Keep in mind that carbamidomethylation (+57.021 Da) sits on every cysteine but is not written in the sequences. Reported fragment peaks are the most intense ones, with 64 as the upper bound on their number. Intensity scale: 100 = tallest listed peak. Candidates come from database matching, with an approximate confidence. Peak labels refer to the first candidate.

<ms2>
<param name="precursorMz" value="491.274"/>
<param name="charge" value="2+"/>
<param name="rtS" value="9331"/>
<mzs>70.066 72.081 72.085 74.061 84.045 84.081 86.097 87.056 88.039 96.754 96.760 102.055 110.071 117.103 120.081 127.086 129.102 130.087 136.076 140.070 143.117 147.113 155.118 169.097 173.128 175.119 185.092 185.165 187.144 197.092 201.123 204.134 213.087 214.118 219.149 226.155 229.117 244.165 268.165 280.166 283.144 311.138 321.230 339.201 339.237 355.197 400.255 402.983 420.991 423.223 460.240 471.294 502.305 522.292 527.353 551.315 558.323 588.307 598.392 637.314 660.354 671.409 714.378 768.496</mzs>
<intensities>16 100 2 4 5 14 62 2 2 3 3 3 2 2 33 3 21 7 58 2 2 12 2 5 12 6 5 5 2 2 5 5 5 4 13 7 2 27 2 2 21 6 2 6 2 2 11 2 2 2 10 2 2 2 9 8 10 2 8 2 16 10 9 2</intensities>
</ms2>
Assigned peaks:
| m/z | ion |
|---|---|
| 70.066 | imm. P |
| 72.081 | imm. V |
| 84.081 | imm. K-NH3 |
| 86.097 | imm. L/I |
| 120.081 | imm. F |
| 129.102 | y1-H2O |
| 130.087 | y1-NH3 |
| 136.076 | imm. Y |
| 147.113 | y1 |
| 169.097 | int. AP |
| 173.128 | int. IS-CO |
| 201.123 | int. IS |
| 204.134 | y2 |
| 268.165 | int. APV |
| 283.144 | a2 |
| 311.138 | b2 |
| 355.197 | int. SAPV |
| 400.255 | y4 |
| 471.294 | y5 |
| 558.323 | y6 |
| 671.409 | y7 |
Plausible peptides:
#1 YFISAPVGK (prob. 99%)
Chemical formula: C48H72N10O12 | Monoisotopic mass: 980.5331 Da | Matched intensity: 67% | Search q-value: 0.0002
Further peaks fit a co-eluting peptide: KPLPDYVSISEPK [z=3] - b2 226.155, y2 244.165, b3 339.237, y4 460.240, b5 551.315, y6 660.354, b6 714.378

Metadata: Sample origin: Trichoplax sp. H2. Conditions of this sample: material: whole animals. Digestion protease: trypsin. Peptides were fragmented with HCD and the spectra were recorded on Q Exactive.